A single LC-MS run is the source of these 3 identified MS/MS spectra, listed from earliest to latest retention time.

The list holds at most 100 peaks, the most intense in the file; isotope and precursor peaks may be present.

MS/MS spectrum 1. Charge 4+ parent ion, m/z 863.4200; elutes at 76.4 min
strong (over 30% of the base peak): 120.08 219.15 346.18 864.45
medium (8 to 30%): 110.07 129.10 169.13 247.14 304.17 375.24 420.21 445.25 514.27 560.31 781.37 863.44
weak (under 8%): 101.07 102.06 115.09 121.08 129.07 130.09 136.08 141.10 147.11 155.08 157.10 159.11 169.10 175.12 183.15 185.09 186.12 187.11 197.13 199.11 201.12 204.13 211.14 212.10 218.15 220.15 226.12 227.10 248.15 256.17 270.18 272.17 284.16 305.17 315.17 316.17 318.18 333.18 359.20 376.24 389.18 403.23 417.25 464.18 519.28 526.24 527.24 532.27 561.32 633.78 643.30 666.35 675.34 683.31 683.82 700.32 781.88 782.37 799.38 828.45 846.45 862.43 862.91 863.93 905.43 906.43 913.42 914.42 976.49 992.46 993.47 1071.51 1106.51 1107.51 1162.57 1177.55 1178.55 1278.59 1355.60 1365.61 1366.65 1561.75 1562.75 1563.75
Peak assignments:
  147.11 y1
  218.15 y2
  333.18 y3
  560.31 y5
  675.34 y6
  905.43 y8
  992.46 y9
  1106.51 y10
  1177.55 y11
  1278.59 y12
  1365.61 y13
  683.31 y13^2
  1561.75 y15
  781.37 y15^2
  247.14 b2
  304.17 b3
  403.23 b4
  129.10 y1-18
  130.09 y1-17
  201.12 y2-17
  315.17 y3-18
  219.15 a2
  375.24 a4
  129.07 int(AG)
  141.10 int(AP-28)
  157.10 int(VG)
  159.11 int(SV-28)
  169.10 int(AP)
  169.13 int(PV-28)
  183.15 int(IP-28)
  187.11 int(SV)
  197.13 int(PV)
  211.14 int(IP)
  226.12 int(PQ)
  256.17 int(VGV)
  270.18 int(GVI)
  284.16 int(PVS)
  389.18 int(PQY)
  526.24 int(PQYH)
  101.07 immonium Q
  102.06 immonium E
  110.07 immonium H
  120.08 immonium F
  136.08 immonium Y
  121.08 immonium F iso1
  220.15 a2 iso1
  248.15 b2 iso1
  305.17 b3 iso1
  376.24 a4 iso1
  527.24 int(PQYH) iso1
  561.32 y5 iso1
  781.88 y15^2 iso1
  906.43 y8 iso1
  993.47 y9 iso1
  1107.51 y10 iso1
  1178.55 y11 iso1
  1562.75 y15 iso1
  1563.75 y15 iso2
Sequence: FVGVIPQYHSSVNSAGSSAPVSTANSTEDARDAK as its M+1 isotope - 0.85; else something else - 0.15
Source protein: Raftlin (RFTN1, Q14699)

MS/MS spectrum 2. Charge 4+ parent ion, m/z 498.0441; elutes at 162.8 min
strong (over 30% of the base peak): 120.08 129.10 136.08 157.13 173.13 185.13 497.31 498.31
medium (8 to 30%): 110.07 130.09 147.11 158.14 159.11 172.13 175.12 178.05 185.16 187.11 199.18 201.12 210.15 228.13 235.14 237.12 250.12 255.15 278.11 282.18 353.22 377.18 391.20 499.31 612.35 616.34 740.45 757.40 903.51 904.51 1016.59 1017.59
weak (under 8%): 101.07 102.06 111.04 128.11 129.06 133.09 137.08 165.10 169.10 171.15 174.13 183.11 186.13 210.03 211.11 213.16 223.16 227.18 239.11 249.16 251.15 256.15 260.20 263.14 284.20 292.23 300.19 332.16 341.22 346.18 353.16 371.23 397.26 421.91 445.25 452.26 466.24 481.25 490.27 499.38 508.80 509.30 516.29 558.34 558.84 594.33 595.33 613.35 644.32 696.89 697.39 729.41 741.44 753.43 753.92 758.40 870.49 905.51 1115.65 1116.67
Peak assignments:
  147.11 y1
  260.20 y2
  397.26 y3
  612.35 y5
  740.45 y6
  903.51 y7
  452.26 y7^2
  1016.59 y8
  508.80 y8^2
  1115.65 y9
  558.34 y9^2
  696.89 y11^2
  753.43 y12^2
  185.13 b2
  284.20 b3
  371.23 b4
  129.10 y1-18
  130.09 y1-17
  594.33 y5-18
  595.33 y5-17
  353.22 b4-18
  157.13 a2
  282.18 int(IVS-18)
  300.19 int(IVS)
  341.22 int(ILN)
  353.16 int(NTH)
  377.18 int(NYV)
  391.20 int(LNY)
  466.24 int(NTHI)
  481.25 int(KNTH)
  490.27 int(LNYV)
  110.07 immonium H
  136.08 immonium Y
  137.08 immonium Y iso1
  158.14 a2 iso1
  186.13 b2 iso1
  509.30 y8^2 iso1
  558.84 y9^2 iso1
  613.35 y5 iso1
  697.39 y11^2 iso1
  741.44 y6 iso1
  753.92 y12^2 iso1
  904.51 y7 iso1
  905.51 y7 iso2
  1017.59 y8 iso1
Sequence: AIVSILNYVIYKNTHIK - 0.99
Error: +0.7 ppm | Source protein: Protein mono-ADP-ribosyltransferase PARP9 (PARP9, Q8IXQ6)

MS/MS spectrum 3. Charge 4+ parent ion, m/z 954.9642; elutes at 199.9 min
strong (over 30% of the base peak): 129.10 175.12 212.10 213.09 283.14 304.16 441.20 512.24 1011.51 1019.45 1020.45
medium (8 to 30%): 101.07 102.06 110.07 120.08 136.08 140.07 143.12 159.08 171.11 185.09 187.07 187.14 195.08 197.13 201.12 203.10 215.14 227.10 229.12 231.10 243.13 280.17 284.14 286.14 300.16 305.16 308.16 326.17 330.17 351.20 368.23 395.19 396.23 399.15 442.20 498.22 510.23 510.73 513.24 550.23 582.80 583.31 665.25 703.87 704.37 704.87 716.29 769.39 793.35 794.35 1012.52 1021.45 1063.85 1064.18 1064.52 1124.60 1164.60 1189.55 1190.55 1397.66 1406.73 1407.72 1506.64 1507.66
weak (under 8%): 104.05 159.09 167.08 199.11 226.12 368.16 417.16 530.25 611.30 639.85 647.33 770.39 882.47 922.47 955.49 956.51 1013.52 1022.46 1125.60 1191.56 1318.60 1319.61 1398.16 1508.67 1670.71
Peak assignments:
  175.12 y1
  304.16 y2
  550.23 y4
  665.25 y5
  793.35 y6
  1019.45 y8
  510.23 y8^2
  1189.55 y10
  1318.60 y11
  1506.64 y13
  231.10 b2
  530.25 b5
  213.09 b2-18
  326.17 b3-18
  441.20 b4-18
  512.24 b5-18
  611.30 b6-18
  102.06 a1
  203.10 a2
  143.12 int(AV-28)
  159.08 int(DA-28)
  171.11 int(AV)
  187.07 int(DA)
  187.14 int(TI-28)
  197.13 int(VP)
  199.11 int(PE-28)
  201.12 int(ID-28)
  212.10 int(PN)
  215.14 int(TI)
  227.10 int(PE)
  229.12 int(ID)
  243.13 int(IE)
  283.14 int(PNA)
  286.14 int(DAV)
  300.16 int(IDA)
  330.17 int(TID)
  396.23 int(PNAI)
  716.29 int(PEKDMD)
  104.05 immonium M
  136.08 immonium Y
  284.14 int(PNA) iso1
  305.16 y2 iso1
  442.20 b4-18 iso1
  510.73 y8^2 iso1
  513.24 b5-18 iso1
  794.35 y6 iso1
  1020.45 y8 iso1
  1021.45 y8 iso2
  1190.55 y10 iso1
  1191.56 y10 iso2
  1319.61 y11 iso1
  1507.66 y13 iso1
  1508.67 y13 iso2
Sequence: ETIDAVPNAIPGRTDIELEIYGMEGIPEKDMDER - 0.90
Error: +1.1 ppm | Source protein: BUB3-interacting and GLEBS motif-containing protein ZNF207 (ZNF207, O43670)

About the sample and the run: Material from Homo sapiens was analysed. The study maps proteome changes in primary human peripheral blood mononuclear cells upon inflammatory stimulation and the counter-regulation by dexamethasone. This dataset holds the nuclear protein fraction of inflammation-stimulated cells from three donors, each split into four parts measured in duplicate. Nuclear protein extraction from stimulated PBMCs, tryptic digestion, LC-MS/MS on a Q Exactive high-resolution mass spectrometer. Sample conditions: material: peripheral blood mononuclear cells; treatment: inflammatory stimulation; extract: nuclear proteins; method: Q Exactive LC-MS/MS. Protein cleavage by trypsin. Fragmented using HCD.